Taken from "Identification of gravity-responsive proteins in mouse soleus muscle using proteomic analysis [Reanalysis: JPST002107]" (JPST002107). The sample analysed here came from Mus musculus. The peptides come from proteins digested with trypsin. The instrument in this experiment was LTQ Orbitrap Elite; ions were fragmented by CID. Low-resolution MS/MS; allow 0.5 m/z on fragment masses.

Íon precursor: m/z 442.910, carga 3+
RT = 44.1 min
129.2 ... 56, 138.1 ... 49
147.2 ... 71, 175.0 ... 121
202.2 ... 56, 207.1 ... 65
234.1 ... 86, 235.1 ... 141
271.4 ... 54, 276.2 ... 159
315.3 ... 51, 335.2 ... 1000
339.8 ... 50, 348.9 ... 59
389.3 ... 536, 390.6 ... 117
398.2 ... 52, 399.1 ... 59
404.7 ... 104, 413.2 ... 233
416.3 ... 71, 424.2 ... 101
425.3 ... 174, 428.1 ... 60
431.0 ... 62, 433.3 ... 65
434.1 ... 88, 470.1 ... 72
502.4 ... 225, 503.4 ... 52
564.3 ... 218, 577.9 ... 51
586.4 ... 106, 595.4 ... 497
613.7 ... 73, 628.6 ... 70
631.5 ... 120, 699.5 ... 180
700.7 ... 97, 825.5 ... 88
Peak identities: 175.0: y1 +R, 276.2: y2 +T, 389.3: y3 +L, 502.4: y4 +I, 631.5: y5 +E, 595.4: y9^2, 235.1: b2 +HP, 348.9: b5^2 +K(+57.02)FE, 825.5: b6 +E, 413.2: b6^2, 586.4: y9-H2O^2, 339.8: b5-H2O^2, 207.1: a2, 404.7: b6-NH3^2 or b6-H2O^2, 503.4: y4 iso1
Best match: HPK(+57.02)FEEILTR
How sure: possible, 50%
Runners-up: HPKFE(+57.02)EILTR - unlikely, 25%; something else - unlikely, 25%
Observed mass: 1325.708 Da